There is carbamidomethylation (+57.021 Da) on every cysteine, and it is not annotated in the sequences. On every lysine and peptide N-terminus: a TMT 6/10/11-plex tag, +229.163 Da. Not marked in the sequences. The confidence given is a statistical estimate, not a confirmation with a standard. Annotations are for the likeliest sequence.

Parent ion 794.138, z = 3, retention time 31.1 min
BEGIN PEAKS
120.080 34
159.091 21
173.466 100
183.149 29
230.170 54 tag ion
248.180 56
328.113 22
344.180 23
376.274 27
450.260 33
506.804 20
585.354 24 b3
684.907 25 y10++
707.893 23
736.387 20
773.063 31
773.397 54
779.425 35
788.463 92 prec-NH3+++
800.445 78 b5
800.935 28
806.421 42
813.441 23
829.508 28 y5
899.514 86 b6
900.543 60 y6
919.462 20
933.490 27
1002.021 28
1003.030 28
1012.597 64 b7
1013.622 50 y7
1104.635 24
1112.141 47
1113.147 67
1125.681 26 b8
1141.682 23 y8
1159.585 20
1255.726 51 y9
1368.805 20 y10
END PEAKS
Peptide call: NQLTNVLLNQLAAEKPR [99%]
Formula: C99[13C]8H184N28[15N]2O30
Explained intensity: 44%
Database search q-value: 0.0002
Protein match: Glutathione S-transferase-like protein (CTHT_0069980, G0SHG9)
Species: Chaetomium thermophilum
Stretches of unproven order: N1-L3, T4-N5, A13-R17

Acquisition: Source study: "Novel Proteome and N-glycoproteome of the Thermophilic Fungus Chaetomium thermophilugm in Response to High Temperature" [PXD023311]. Material from Thermochaetoides thermophila was analysed. Sample details: strain: CGMCC 3.17990; material: mycelium; medium: CCM medium; time: 3 days growth; temperature: 30, 50 and 55 °C mixed in one TMT set; fraction: 15. Peptides were generated by digestion with trypsin. These are HCD spectra acquired on Q Exactive Plus.